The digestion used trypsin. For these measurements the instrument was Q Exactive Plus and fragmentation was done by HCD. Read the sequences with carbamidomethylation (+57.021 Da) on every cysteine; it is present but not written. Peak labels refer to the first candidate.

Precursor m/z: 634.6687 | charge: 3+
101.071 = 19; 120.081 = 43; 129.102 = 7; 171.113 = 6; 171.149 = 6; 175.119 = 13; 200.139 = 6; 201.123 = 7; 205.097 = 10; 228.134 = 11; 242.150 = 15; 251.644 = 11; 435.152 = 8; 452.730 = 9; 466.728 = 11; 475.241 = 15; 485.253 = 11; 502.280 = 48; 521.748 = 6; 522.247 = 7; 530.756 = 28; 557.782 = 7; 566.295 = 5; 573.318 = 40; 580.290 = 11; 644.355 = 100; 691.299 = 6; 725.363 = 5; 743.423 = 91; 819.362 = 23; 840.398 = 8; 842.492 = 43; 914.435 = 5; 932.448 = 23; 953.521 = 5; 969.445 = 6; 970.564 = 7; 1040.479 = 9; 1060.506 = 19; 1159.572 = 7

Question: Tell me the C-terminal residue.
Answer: R = arginine.

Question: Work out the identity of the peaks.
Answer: {"175.119": "y1", "502.280": "y4", "251.644": "y4++", "573.318": "y5", "644.355": "y6", "743.423": "y7", "842.492": "y8", "205.097": "b2", "435.152": "b4", "691.299": "b6", "819.362": "b8", "932.448": "b9", "466.728": "b9++", "1060.506": "b10", "530.756": "b10++", "1159.572": "b11", "580.290": "b11++", "485.253": "y4-NH3", "953.521": "y9-NH3", "914.435": "b9-H2O", "521.748": "b10-H2O++", "522.247": "b10-NH3++", "171.113": "internal VA", "200.139": "internal QV-CO", "228.134": "internal QV", "242.150": "internal LQ", "101.071": "Imm-Q", "120.081": "Imm-F"}

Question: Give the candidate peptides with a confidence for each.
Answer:
- FGDDKQGALQVVAAPMVR | 99%